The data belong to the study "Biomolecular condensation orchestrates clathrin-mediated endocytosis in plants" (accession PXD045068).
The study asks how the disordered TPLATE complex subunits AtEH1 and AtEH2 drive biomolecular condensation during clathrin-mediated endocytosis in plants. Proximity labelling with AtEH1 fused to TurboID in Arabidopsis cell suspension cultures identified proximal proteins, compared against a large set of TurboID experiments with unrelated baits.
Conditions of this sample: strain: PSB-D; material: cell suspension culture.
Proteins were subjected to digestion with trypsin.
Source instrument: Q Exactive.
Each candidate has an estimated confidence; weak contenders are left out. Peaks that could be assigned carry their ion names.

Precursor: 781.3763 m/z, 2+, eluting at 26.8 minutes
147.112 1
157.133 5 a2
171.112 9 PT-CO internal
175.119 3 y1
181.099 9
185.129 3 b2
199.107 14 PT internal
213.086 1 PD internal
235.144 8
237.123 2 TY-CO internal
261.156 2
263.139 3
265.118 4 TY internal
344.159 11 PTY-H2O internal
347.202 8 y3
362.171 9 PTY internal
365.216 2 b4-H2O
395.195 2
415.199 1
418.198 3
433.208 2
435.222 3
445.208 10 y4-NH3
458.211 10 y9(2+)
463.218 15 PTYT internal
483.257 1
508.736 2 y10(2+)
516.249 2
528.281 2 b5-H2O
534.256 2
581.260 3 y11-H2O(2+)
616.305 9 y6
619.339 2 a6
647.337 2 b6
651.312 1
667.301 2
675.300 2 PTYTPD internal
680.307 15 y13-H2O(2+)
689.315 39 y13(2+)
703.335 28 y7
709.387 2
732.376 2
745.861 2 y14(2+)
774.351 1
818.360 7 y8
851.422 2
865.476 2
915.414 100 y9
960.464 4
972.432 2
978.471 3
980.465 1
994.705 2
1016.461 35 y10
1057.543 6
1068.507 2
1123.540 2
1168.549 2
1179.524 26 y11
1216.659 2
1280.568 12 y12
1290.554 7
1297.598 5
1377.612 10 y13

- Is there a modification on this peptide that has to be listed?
  No, there is none to report.

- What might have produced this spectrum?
  1. ALPTYTPDSPGDATR [0.99]
Probably co-isolated: YVETSESLTGTMNK/2 at m/z 780.37, with y1 147.112; y2 261.156; b2 263.139; y6 651.312; y8 851.422; y9 980.465; y11 1168.549; y12 1297.598